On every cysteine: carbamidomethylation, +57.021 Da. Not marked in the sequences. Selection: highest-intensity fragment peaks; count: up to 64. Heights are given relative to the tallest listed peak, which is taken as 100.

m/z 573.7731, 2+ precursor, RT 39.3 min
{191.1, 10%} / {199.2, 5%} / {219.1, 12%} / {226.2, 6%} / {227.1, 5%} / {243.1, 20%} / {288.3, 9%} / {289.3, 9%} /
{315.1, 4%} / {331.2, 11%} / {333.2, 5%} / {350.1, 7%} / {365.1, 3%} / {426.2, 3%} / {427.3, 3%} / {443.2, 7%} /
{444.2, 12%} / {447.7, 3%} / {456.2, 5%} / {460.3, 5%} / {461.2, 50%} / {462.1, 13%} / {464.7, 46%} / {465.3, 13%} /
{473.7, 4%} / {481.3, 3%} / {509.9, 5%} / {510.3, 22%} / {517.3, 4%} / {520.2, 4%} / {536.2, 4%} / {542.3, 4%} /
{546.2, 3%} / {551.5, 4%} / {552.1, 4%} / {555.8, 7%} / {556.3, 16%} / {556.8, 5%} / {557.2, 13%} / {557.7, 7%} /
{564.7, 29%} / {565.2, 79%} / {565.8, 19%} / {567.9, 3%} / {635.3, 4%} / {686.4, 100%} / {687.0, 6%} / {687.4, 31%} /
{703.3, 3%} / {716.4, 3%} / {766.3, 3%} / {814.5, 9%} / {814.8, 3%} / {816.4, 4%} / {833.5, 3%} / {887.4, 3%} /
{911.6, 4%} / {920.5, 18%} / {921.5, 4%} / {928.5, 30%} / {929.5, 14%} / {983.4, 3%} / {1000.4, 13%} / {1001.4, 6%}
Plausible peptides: {"SMNQPEEALK": "very strong"}
Modified residues: none
Theoretical neutral mass: 1145.5387 Da
Error: -6.1 ppm
Matched intensity: 58%
Bond coverage: 7 of 9
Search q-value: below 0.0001
Source protein: PRP1 splicing factor N-terminal domain-containing protein (AB1Y20_001485, A0AB34K8T4)
Precursor neutral mass: 1145.532 Da
Identified fragments:
mz,ion
191.1,a(2)+
219.1,b(2)+
243.1,y(2)-NH3+
315.1,b(3)-H2O+
331.2,y(3)+
333.2,b(3)+
444.2,b(4)-NH3+
460.3,y(4)+
461.2,b(4)+
462.1,b(4)+ isotope
464.7,y(8)++
565.2,parent-H2O++
686.4,y(6)+
814.5,y(7)+
816.4,b(7)+
887.4,b(8)+
928.5,y(8)+
929.5,y(8)+ isotope
983.4,b(9)-NH3+
1000.4,b(9)+
1001.4,b(9)+ isotope

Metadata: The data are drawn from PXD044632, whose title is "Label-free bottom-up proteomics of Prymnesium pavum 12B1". Sample source (organism): Prymnesium parvum. Experimental condition: strain: 12B1; material: lyophilized cell pellet; extract: tryptic peptides (urea/SDS lysate). Digestion of the proteins employed trypsin. Run on Orbitrap Fusion, fragmented with CID. The fragment scans are low resolution (about ±0.5 m/z).